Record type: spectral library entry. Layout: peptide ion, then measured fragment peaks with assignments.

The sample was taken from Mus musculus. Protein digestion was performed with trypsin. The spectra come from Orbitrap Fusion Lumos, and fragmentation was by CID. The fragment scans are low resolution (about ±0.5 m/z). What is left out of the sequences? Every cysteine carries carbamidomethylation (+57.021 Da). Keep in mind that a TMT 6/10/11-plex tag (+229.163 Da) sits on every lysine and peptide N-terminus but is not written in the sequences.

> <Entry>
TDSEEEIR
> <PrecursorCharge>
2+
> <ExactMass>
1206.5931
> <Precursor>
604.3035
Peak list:
175.02/7 y1+
230.11/12
246.08/10
271.01/4
276.07/4
288.09/100 y2+
289.05/5
345.08/6
376.33/18
417.26/11 y3+
429.38/4
430.30/6
446.17/41 b2+
458.21/7
463.28/7
464.32/6
489.36/9
504.16/19
505.41/4
517.22/7
522.84/6
525.90/6
534.34/5
537.69/7
546.23/19 y4+
549.79/5
550.89/6
551.74/10
560.23/5
566.08/5
569.14/5
571.33/9
572.31/19
573.17/22
580.48/6
582.11/12
583.17/22
586.30/33
587.51/17
589.13/8
595.51/96 p-H2O++
628.88/5
634.16/5
662.27/23 b4+
744.32/6 y6-H2O+
745.43/5
760.15/5
762.40/41 y6+
763.41/9 y6+ 13C
791.44/28 b5+
833.36/4
877.30/10 y7+
892.24/7
920.33/90 b6+
921.44/12 b6+ 13C
962.31/22
978.43/10
1033.26/14
1034.30/6
1049.27/19
1050.27/17
1051.42/12
1052.56/10
1053.50/7
Est. probability: 99%

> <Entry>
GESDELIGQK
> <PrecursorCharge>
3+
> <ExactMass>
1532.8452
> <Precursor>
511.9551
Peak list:
175.04/8
230.08/3
244.20/3
252.70/5
272.81/4
281.14/9 y3++
329.24/3
337.86/14 y4++
345.11/7
376.15/28 y1+
377.26/5 y1+ 13C
389.53/4
416.24/4 b2+
421.71/3
430.81/25 b6++
435.19/46
436.19/3
437.26/7
446.23/4
451.22/15
452.38/5
473.73/11
478.18/3
480.07/6
484.77/7
486.65/4
487.40/100 b7++
488.37/3
489.91/8
491.13/9
494.15/9
495.53/4
496.69/3
502.91/32 b3+
504.31/26 y2+
505.37/3 y2+ 13C
506.05/9 p-H2O+++
544.02/9
550.21/4
561.28/62 y3+
562.44/18 y3+ 13C
572.39/17
587.26/9
588.33/5
589.15/45
589.88/3
630.34/3
674.40/5 y4+
679.14/10
688.89/4
702.08/20
735.12/3
747.22/8 b5+
848.29/6
849.25/14
860.23/38 b6+
861.28/19 b6+ 13C
865.33/7
866.40/8
867.37/7
868.35/5
869.33/4
973.28/6 b7+
974.33/3 b7+ 13C
Est. probability: 99%

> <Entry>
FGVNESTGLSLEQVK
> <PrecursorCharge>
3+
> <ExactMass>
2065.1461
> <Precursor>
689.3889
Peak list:
230.06/2
376.12/39 y1+
377.17/10
458.27/3
466.41/4
473.20/18
475.22/13 y2+
476.28/6
502.16/3
568.07/9 b9++
590.65/2
591.47/3
592.60/2
599.21/4
602.97/24
604.36/4
605.63/3
611.08/5
611.94/4
636.74/3
645.09/3
650.39/3
652.81/2
656.58/2
658.94/37 b11-H2O++
661.52/2
662.76/3
667.90/4
668.78/5
670.01/2
671.75/5
672.91/4
674.19/22
675.49/4
676.15/3
676.81/3
677.81/6
680.88/17
704.28/2
713.87/3
722.51/2
723.68/4
732.45/25 y4+ or b12++
733.54/6
734.65/3
756.01/6
780.08/7
787.35/5
788.29/5
794.80/3
796.19/5
797.01/6
837.44/4
838.21/2
846.28/100 b14++ or b6-NH3+
903.80/3
932.40/5 y6+
951.35/2
1021.27/3 b8+
1134.24/6
1135.22/5
1221.28/2
1222.21/4
1223.40/3
Est. probability: 99%

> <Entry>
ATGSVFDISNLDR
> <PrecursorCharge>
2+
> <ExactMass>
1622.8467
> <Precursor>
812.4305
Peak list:
230.05/3
273.07/4
301.07/5 b1+
376.19/3
402.04/3 b2+
459.21/3 b3+
517.33/3
518.46/3
527.22/5
539.18/5
546.20/10 b4+
576.95/6
583.69/2
604.18/5 y5+
617.23/4 a5+
627.32/6 b5-H2O+
645.25/16 b5+
671.34/4
684.51/3
716.68/4
717.29/86 y6+
718.22/12 y6+ 13C
727.33/3
732.12/3
742.24/4
768.13/3
771.65/4
777.01/3
781.20/4
785.48/5
790.19/10
791.23/31
792.44/8
794.68/7
796.21/3
797.30/7
798.37/4
799.31/3
800.80/5
803.43/33 p-H2O++
832.32/5 y7+
834.71/5
889.26/3 b7-H2O+
891.54/4
892.40/4
906.74/8
907.49/100 b7+
948.49/12
979.32/12 y8+
1020.27/11 b8+
1030.10/11
1078.28/6 y9+
1107.23/5
1165.35/6 y10+
1221.26/4
1222.29/11 y11+
1323.32/17 y12+
1394.41/6
1449.51/34 b12+
1465.43/3
1466.39/10
1467.23/4
1467.90/4
1469.34/14
Est. probability: 99%